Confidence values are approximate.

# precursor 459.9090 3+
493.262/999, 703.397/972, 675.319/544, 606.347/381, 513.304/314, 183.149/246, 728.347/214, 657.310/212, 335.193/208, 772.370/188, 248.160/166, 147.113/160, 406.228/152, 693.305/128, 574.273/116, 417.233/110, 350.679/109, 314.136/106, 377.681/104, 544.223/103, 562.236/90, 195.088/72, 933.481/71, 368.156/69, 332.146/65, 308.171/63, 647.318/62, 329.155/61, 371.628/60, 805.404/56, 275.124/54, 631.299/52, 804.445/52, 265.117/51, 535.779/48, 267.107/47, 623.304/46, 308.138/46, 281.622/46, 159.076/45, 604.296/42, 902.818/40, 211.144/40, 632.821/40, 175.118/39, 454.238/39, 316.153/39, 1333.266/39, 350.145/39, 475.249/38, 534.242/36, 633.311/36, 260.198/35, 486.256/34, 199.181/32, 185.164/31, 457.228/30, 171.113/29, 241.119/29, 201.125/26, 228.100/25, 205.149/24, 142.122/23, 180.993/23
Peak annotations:
mz,ion
147.113,y1
248.160,y2
335.193,y3
406.228,y4
493.262,y5
606.347,y6
703.397,y7
804.445,y8
933.481,y9
535.779,y10^2
632.821,y12^2
171.113,b2
308.171,b3
574.273,b5
675.319,b6
772.370,b7
475.249,y5-H2O
657.310,b6-H2O
329.155,b6-H2O^2
377.681,b7-H2O^2
454.238,p-NH3^3
159.076,int(SA)
183.149,int(PL-CO)
195.088,int(GH)
201.125,int(LS)
211.144,int(PL)
267.107,int(HE)
275.124,int(HH)
332.146,int(GHH)
350.145,int(HET-H2O)
368.156,int(HET)
Best match: IGHHETPLSASTK (prob. 99%)
Precursor mass error: +0.2 ppm; Explained intensity: 71%; Protein: Serine/threonine-protein kinase/endoribonuclease IRE1 (ERN1, O75460); Location: 362-374; Species: Homo sapiens; Specificity: one end was not made by the enzyme; Order taken from the database: none

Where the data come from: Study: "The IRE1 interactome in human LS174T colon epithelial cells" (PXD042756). The sample material stems from Homo sapiens. Recorded for this sample: strain: LS174T; material: colon epithelial cell line. For digestion, trypsin was used. The experiment used Q Exactive as its mass spectrometer. Fragments with a clear isotope pattern were recalculated as singly charged ions.